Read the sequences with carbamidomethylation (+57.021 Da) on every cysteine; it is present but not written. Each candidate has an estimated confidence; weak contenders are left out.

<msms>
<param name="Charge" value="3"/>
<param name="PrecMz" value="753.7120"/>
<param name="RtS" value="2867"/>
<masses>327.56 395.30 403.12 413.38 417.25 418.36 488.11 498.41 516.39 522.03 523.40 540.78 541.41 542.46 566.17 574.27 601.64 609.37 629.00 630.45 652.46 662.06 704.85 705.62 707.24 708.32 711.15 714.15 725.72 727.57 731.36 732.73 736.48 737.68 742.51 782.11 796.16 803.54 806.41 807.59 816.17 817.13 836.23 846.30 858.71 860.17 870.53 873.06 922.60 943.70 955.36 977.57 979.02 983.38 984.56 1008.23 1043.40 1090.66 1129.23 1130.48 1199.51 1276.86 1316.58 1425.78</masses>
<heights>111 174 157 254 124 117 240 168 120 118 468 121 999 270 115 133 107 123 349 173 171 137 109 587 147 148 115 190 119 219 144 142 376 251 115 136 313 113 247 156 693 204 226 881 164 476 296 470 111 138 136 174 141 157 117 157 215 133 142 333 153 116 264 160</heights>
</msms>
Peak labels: 541.41 -> y5+ | 806.41 -> y7+ +HQ | 522.03 -> y9++ +VH | 731.36 -> y13++ | 816.17 -> y15++ +IG | 1008.23 -> y19++ | 417.25 -> b4+ | 629.00 -> b6+ +VI | 870.53 -> b9+ +IGA | 983.38 -> b10+ +L | 1130.48 -> b11+ +F | 566.17 -> b11++ | 609.37 -> b12++ +S | 1316.58 -> b13+ +V | 727.57 -> b14++ +H | 796.16 -> b15++ +H | 860.17 -> b16++ +Q | 1199.51 -> b12-H2O+ | 542.46 -> y5+ isotope | 807.59 -> y7+ isotope | 984.56 -> b10+ isotope
Proposed sequence: M(ox)D(-h2o)GDVIIGALFSVHHQPPAEK 0.70 or M(ox)DGD(-h2o)VIIGALFSVHHQPPAEK 0.15
Source protein: Metabotropic glutamate receptor 1 (Grm1, P97772)
Protein's organism: Mus musculus
Precursor neutral mass: 2258.114 Da

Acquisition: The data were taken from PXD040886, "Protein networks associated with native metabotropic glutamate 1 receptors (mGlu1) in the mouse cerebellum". Organism: Mus musculus. Experimental condition: material: cerebellum; treatment: immunoprecipitation with anti-mGlu1α antibody. Peptides were produced with trypsin as the protease. Measured on LTQ Orbitrap (CID). Fragment masses are of low resolution, good to about 0.5 m/z.